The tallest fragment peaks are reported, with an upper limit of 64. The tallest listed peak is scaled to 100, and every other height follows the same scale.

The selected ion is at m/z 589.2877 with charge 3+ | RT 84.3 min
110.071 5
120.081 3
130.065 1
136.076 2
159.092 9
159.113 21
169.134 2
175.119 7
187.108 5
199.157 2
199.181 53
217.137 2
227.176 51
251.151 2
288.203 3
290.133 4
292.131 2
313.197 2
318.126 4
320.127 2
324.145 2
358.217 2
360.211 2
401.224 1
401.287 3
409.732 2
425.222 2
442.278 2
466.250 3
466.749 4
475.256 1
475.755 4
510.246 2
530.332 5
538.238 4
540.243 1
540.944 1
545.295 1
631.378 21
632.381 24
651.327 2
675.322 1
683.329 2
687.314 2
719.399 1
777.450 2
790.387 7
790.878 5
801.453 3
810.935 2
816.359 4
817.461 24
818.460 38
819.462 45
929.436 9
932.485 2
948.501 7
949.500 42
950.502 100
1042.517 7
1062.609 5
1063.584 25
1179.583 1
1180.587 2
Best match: SVDVWHILEFDYSR
P(correct): 99%
Modifications: none | Formula: C82H116N20O24 | Mass error: -3.3 ppm | Explained intensity: 32% | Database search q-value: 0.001 | Protein's organism: Mus musculus | Measured neutral mass: 1764.841 Da | Stretches of unproven order: S1-V2, D3-V4, Y12-S13
Peak identities:
mz,ion
110.071,Imm-H
120.081,Imm-F
136.076,Imm-Y
159.092,Imm-W
159.113,a2
175.119,y1
187.108,b2
425.222,y3
466.749,b8-H2O++
475.755,b8++
540.243,y4
683.329,y10++
687.314,y5
790.387,y12++
816.359,y6
929.436,y7
932.485,b8-H2O
950.502,b8
1042.517,y8
1179.583,y9

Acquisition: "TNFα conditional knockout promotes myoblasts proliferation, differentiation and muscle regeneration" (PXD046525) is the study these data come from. Sample organism: Mus musculus. Sample details: material: primary myoblasts; genotype: floxed control (Tnf flox); time: 2 days differentiation; extract: nuclear protein fraction. The enzyme used for digestion was trypsin. Instrument: Orbitrap Exploris 480 (fragmentation by HCD).